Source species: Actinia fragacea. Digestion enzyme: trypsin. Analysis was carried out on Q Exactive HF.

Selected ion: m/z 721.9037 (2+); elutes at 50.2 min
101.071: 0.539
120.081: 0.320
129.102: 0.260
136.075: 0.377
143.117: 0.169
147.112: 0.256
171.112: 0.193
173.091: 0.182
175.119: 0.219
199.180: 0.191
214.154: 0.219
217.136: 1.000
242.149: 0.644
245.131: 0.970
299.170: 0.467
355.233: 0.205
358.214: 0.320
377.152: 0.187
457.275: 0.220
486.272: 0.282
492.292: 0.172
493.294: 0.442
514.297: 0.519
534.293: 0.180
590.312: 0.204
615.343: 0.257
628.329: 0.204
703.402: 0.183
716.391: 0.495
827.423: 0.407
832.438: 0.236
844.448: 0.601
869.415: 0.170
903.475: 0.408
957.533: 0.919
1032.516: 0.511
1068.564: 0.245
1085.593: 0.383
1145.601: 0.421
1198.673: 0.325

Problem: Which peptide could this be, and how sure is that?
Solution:
1. MLLQIQTTGPNVK, probability 0.99

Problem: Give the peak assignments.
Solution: 217.14 is a2, 245.13 is b2, 957.53 is y9, 242.15 is internal LQ, 844.45 is y8, 101.07 is imm(Q), 514.30 is y5, 716.39 is y7, 299.17 is y6-H2O++, 827.42 is y8-NH3, 1085.59 is y10, 1198.67 is y11, 358.21 is b3, 486.27 is b4, 129.10 is y1-H2O, 615.34 is y6, 147.11 is y1, 1068.56 is y10-NH3, 457.28 is y4, 214.15 is internal LQ-CO, 355.23 is internal LLQ, 534.29 is y10-H2O++
Apparently also in the isolation window: VAQLEAEIDIQSK (2+, m/z 722.39): 171.11 is b2, 590.31 is y5, 832.44 is y7, 903.48 is y8, 1032.52 is y9, 1145.60 is y10